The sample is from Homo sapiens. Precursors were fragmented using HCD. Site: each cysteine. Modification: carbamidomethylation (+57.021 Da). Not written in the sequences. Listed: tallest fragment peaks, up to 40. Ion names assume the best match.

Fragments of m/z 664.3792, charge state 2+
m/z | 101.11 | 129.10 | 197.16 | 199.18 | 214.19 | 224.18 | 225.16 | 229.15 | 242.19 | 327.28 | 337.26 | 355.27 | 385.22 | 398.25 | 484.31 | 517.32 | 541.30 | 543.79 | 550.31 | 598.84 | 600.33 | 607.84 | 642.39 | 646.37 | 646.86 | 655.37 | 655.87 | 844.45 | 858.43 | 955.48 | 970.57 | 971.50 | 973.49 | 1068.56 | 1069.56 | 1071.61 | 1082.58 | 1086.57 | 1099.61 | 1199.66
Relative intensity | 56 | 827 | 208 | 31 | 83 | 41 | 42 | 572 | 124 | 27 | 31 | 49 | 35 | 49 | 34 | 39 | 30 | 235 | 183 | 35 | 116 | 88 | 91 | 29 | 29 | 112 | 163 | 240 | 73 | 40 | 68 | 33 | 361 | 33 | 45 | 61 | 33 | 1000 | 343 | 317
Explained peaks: 229.15 y2 +PL; 642.39 y5 +RKE; 844.45 y7 +SD; 973.49 y8 +E; 1086.57 y9 +L; 543.79 y9^2+; 1199.66 y10 +I; 600.33 y10^2+; 242.19 b2 +KI; 355.27 b3 +L; 484.31 b4 +E; 970.57 b8; 1099.61 b9 +E; 550.31 b9^2+; 955.48 y8-18; 1068.56 y9-18; 224.18 b2-18; 225.16 b2-17; 337.26 b3-18; 1082.58 b9-17; 541.30 b9-18^2+; 101.11 a1; 214.19 a2; 327.28 a3; 1071.61 a9; 655.37 prec-18^2+; 655.87 prec-17^2+
Proposed peptide: KILESDRKEPL (confidence 0.99)
Modified residues: none
Chemical formula: C58H102N16O19
Monoisotopic mass: 1326.7507 Da
Share of listed intensity explained: 75%
Bonds covered: 7 of 10
From protein: Carbamoyl-phosphate synthase [ammonia], mitochondrial (CPS1, P31327)